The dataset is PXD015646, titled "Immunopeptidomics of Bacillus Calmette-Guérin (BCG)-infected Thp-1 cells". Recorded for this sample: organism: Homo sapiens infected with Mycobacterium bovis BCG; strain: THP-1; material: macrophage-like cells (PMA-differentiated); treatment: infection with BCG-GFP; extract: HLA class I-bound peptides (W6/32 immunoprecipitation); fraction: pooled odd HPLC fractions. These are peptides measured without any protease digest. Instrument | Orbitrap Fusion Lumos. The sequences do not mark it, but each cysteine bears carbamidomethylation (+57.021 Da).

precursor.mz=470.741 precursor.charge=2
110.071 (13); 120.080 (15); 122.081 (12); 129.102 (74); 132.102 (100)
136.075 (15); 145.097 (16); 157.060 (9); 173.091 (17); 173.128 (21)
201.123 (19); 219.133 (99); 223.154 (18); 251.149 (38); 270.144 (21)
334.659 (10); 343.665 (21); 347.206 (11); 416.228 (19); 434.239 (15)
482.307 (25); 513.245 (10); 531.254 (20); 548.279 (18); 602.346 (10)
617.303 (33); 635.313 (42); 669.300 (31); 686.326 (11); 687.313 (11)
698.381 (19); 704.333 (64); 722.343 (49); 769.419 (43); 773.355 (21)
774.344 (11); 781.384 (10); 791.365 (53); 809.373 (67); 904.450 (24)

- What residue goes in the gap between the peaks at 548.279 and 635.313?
  Difference 87.034, in line with serine (S) (residue mass 87.032).

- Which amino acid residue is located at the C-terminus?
  Leucine or isoleucine (L/I)

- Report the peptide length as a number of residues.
  The peptide is 9 residues long.

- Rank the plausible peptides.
  KAFSNSSSL
Match confidence: confident

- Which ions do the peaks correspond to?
  - immonium F, 120.080
- y1, 132.102
- y2-H2O, 201.123
- y2, 219.133
- b3, 347.206
- b4-H2O, 416.228
- b4, 434.239
- b5-NH3, 531.254
- b5, 548.279
- b6-H2O, 617.303
- b6, 635.313
- b7-H2O, 704.333
- b7, 722.343
- a8, 781.384
- b8-H2O, 791.365
- b8, 809.373

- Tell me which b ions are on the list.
  b3, b4, b5, b6, b7 and b8.

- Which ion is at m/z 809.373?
  The signal at m/z 809.373 is annotated b8: the first 8 residues (KAFSNSSS), charge 1+.